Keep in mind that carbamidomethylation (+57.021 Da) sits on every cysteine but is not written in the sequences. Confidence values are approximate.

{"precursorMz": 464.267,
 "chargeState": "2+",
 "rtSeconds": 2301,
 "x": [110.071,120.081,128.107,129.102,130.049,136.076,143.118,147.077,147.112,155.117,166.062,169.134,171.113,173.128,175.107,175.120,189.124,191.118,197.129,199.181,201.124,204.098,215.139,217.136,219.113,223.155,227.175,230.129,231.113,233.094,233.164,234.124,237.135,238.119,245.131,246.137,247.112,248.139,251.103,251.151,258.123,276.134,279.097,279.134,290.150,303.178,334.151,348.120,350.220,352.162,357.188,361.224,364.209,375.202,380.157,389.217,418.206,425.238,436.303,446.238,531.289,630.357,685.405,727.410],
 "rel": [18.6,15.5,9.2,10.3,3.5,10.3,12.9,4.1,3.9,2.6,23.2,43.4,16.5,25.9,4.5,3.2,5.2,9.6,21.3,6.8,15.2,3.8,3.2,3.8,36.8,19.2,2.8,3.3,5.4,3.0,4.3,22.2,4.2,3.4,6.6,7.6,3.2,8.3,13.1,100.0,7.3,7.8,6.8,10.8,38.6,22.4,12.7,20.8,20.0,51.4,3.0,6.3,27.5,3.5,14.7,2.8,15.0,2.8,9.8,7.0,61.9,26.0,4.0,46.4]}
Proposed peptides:
#1 VTPVLDAGR 99%
Molecular formula: C40H70N12O13
Monoisotopic mass: 926.5185 Da
Share of listed intensity explained: 26%
Backbone bonds with an ion: 6 of 8
Source protein: Lysosomal alpha-glucosidase isoform X1 (gaa2, A0A8M3AXU8)
Neutral mass: 926.519 Da
Termini: one end was not made by the enzyme
Assignments: 173.13 -> a2; 175.12 -> y1; 201.12 -> b2; 303.18 -> y3; 364.21 -> y7++; 418.21 -> y4; 425.24 -> int PVLD; 531.29 -> y5; 630.36 -> y6; 727.41 -> y7

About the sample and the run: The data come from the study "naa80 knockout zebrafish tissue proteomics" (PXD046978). Sample: Danio rerio. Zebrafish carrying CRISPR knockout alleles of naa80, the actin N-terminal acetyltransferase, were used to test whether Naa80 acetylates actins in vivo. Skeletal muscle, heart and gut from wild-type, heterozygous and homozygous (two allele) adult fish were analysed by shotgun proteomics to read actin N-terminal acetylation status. Sample details: material: gut; genotype: wild type. Protease for the digest: trypsin. Measured on Orbitrap Exploris 480 (HCD).